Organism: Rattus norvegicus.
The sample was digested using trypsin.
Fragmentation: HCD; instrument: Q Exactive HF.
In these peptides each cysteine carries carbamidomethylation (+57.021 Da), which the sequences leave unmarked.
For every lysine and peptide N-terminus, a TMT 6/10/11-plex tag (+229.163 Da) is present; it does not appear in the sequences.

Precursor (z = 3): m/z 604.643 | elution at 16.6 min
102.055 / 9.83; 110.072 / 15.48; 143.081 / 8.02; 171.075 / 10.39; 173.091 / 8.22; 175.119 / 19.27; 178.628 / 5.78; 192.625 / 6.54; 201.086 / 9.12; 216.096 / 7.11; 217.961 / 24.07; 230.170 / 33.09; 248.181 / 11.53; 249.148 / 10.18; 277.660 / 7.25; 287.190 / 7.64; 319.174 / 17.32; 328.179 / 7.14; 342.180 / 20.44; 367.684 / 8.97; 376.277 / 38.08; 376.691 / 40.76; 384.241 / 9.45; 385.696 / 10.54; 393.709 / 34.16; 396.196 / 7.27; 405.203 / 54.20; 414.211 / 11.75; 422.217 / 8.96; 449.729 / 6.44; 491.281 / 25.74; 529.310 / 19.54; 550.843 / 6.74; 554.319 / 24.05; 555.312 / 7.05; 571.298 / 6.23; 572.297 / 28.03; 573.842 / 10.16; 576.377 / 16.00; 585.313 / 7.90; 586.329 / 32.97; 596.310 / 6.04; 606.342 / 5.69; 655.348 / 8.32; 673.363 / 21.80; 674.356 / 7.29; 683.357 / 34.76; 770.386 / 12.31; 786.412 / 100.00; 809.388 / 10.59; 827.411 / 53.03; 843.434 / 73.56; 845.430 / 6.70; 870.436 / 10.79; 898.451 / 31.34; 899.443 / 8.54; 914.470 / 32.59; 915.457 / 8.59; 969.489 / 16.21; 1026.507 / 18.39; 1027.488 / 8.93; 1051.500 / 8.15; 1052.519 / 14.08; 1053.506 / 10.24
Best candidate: GPP[Oxidation]GESGAAGP[Oxidation]SGPIGSR
Confidence in the match: 0.75
Neutral mass: 1810.907 Da
Assigned peaks: [(175.119, "y(1)+"), (319.174, "y(3)+"), (529.310, "y(5)+"), (586.329, "y(6)+"), (673.363, "y(7)+"), (786.412, "y(8)+"), (393.709, "y(8)++"), (843.434, "y(9)+"), (422.217, "y(9)++"), (914.470, "y(10)+"), (287.190, "b(1)+"), (384.241, "b(2)+"), (554.319, "b(4)+"), (683.357, "b(5)+"), (770.386, "b(6)+"), (827.411, "b(7)+"), (898.451, "b(8)+"), (969.489, "b(9)+"), (1026.507, "b(10)+"), (655.348, "y(7)-H2O+"), (328.179, "y(7)-H2O++"), (143.081, "internal AA"), (171.075, "internal P[Oxidation]G"), (173.091, "internal P[Oxidation]S-CO"), (201.086, "internal P[Oxidation]S"), (216.096, "internal SGA"), (102.055, "imm E"), (230.170, "intact tag")]